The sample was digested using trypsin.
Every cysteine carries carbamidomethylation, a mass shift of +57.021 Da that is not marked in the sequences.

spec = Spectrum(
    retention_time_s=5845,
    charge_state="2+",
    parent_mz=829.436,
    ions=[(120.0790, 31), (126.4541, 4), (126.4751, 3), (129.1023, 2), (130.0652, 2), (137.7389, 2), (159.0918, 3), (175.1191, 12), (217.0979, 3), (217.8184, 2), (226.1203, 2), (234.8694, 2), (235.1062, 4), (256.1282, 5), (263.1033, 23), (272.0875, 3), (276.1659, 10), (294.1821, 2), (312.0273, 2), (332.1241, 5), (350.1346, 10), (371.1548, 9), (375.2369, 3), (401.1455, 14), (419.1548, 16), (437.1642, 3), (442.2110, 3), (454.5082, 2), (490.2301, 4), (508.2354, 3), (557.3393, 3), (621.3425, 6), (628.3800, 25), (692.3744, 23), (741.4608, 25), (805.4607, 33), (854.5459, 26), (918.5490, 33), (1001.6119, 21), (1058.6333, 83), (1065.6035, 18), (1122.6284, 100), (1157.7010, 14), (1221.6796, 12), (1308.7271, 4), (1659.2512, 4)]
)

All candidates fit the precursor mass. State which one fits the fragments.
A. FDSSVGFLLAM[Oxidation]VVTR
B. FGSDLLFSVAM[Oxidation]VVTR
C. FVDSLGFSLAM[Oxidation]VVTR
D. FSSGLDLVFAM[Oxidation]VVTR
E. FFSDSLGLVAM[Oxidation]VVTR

Best fit: A
Matched fragment ions of the b and y series: 14 for A, 5 for B, 6 for C, 6 for D and 5 for E.

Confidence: very strong
Assignments: 175.1191 y1; 276.1659 y2; 375.2369 y3; 621.3425 y5; 692.3744 y6; 805.4607 y7; 918.5490 y8; 1065.6035 y9; 1122.6284 y10; 1221.6796 y11; 1308.7271 y12; 263.1033 b2; 350.1346 b3; 437.1642 b4; 557.3393 y5-CH4SO; 628.3800 y6-CH4SO; 741.4608 y7-CH4SO; 854.5459 y8-CH4SO; 1001.6119 y9-CH4SO; 1058.6333 y10-CH4SO; 1157.7010 y11-CH4SO; 332.1241 b3-H2O; 419.1548 b4-H2O; 235.1062 a2; 120.0790 immonium F